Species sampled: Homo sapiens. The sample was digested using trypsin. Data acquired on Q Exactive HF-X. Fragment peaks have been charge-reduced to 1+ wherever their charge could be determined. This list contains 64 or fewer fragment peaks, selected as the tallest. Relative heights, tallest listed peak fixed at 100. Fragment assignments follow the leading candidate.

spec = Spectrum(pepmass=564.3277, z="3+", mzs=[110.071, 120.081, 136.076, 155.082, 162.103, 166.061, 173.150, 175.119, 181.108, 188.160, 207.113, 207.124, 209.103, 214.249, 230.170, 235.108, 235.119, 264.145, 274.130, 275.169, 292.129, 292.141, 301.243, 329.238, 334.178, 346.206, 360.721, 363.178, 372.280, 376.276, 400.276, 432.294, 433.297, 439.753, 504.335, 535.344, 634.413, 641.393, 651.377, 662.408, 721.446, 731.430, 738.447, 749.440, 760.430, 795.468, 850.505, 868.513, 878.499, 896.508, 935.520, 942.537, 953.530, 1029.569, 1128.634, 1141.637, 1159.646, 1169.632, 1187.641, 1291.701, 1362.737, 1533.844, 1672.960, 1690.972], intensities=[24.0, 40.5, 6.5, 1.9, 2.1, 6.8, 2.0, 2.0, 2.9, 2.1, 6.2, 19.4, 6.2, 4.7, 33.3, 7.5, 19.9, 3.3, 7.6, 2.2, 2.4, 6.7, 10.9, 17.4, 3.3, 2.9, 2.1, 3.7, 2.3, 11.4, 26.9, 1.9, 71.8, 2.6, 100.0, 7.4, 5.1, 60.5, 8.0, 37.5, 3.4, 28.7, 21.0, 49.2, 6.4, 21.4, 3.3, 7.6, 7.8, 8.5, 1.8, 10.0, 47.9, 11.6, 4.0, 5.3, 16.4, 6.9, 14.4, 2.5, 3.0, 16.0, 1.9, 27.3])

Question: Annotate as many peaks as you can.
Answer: {"110.071": "imm. H", "120.081": "imm. F", "136.076": "imm. Y", "155.082": "int. GP", "181.108": "int. HA-CO", "207.113": "int. AY-CO", "207.124": "int. PH-CO", "209.103": "int. HA", "230.170": "cleaved tag", "235.108": "int. AY", "235.119": "int. PH", "292.129": "int. SFG", "292.141": "int. GPH", "301.243": "a1+", "329.238": "b1+", "334.178": "int. AYV", "363.178": "int. GPHA", "372.280": "a2+", "376.276": "y1+", "400.276": "b2+", "433.297": "y2+", "504.335": "y3+", "535.344": "a3+", "634.413": "a4+", "641.393": "y4+", "662.408": "b4+", "721.446": "a5+", "731.430": "b5-H2O+", "738.447": "y5+", "749.440": "b5+", "795.468": "y6+", "868.513": "a6+", "878.499": "b6-H2O+", "896.508": "b6+", "935.520": "b7-H2O+", "942.537": "y7+", "953.530": "b7+", "1029.569": "y8+", "1128.634": "y9+", "1159.646": "a9+", "1169.632": "b9-H2O+", "1187.641": "b9+", "1291.701": "y10+", "1362.737": "y11+", "1690.972": "parent+"}

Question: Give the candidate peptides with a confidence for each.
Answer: [TMT6plex]-VAYVSFGPHAGK[TMT6plex] (secure)

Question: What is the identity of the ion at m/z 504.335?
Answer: The peak at m/z 504.335 is y3+: the last 3 residues (AGK), charge 1+.

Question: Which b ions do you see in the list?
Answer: b1, b2, b4, b5, b6, b7 and b9.

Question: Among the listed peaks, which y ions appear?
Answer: y1, y2, y3, y4, y5, y6, y7, y8, y9, y10 and y11.

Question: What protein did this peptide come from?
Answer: Large ribosomal subunit protein eL14 (RPL14, P50914), residues 12 to 23.